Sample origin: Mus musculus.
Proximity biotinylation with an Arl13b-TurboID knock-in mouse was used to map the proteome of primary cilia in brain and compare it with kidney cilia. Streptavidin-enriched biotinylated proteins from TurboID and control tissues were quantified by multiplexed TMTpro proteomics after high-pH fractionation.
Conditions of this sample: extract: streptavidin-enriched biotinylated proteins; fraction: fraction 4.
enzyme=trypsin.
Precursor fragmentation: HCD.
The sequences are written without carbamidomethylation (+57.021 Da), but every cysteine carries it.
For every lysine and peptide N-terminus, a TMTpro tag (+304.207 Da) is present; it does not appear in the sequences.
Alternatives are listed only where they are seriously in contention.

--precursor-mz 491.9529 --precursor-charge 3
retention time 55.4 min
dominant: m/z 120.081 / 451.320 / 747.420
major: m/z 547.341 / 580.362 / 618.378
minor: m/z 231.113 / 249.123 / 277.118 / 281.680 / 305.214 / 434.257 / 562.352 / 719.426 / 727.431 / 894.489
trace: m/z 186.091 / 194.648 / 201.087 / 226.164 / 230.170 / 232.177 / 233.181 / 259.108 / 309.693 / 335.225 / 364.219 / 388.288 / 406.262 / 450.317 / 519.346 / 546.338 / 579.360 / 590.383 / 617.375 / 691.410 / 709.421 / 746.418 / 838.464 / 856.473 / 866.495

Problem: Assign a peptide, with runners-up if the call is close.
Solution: ELAEFEK
Certainty: 99%
Runners-up: none

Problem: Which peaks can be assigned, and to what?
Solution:
120.081: imm F
747.420: b4
451.320: y1
618.378: b3
580.362: y2
547.341: b2
434.257: b1
727.431: y3
249.123: internal-EF-CO
562.352: y2-H2O
281.680: y2-H2O²⁺
277.118: internal-EF
894.489: b5
719.426: a4
305.214: cleaved tag
201.087: internal-AE
838.464: y4-H2O
590.383: a3
519.346: a2
856.473: y4
259.108: internal-EF-H2O
226.164: y1²⁺
364.219: y3²⁺
866.495: a5
406.262: a1
709.421: y3-H2O